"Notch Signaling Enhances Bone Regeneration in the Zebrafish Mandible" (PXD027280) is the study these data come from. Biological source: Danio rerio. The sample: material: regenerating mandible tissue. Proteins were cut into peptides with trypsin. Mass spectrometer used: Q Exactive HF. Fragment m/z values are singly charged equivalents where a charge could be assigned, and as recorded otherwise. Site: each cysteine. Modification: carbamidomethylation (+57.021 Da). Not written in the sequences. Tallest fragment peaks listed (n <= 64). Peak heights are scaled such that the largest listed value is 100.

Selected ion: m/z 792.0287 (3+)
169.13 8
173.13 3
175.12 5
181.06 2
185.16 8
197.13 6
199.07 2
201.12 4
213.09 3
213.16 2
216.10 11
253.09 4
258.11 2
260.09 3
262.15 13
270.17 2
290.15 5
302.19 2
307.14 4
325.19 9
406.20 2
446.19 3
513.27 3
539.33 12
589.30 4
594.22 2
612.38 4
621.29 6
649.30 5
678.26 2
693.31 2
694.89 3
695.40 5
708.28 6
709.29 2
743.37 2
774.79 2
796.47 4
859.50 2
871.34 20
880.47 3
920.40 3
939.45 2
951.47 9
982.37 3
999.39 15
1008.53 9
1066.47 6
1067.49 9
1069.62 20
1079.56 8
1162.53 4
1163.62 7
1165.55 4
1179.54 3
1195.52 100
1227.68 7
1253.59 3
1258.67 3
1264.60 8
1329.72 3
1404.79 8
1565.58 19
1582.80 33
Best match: SQYELSTEQIPVQYNCGDSR
Probability correct: 0.99
Precursor mass error: +4.2 ppm | Explained intensity: 50% | Protein's organism: Danio rerio | Observed mass: 2373.064 Da
Interpreted peaks: 169.13 is internal-PV-CO, 173.13 is internal-LS-CO, 175.12 is y1, 197.13 is internal-PV, 199.07 is b2-NH3, 201.12 is internal-LS, 216.10 is b2, 258.11 is internal-EQ, 260.09 is internal-GDS, 262.15 is y2, 325.19 is internal-PVQ, 406.20 is internal-YEL, 446.19 is internal-STEQ, 594.22 is y5, 621.29 is b5, 708.28 is y6, 871.34 is y7, 920.40 is b8-H2O, 982.37 is y8-NH3, 999.39 is y8, 1066.47 is b9, 1162.53 is b10-NH3, 1179.54 is b10, 1195.52 is y10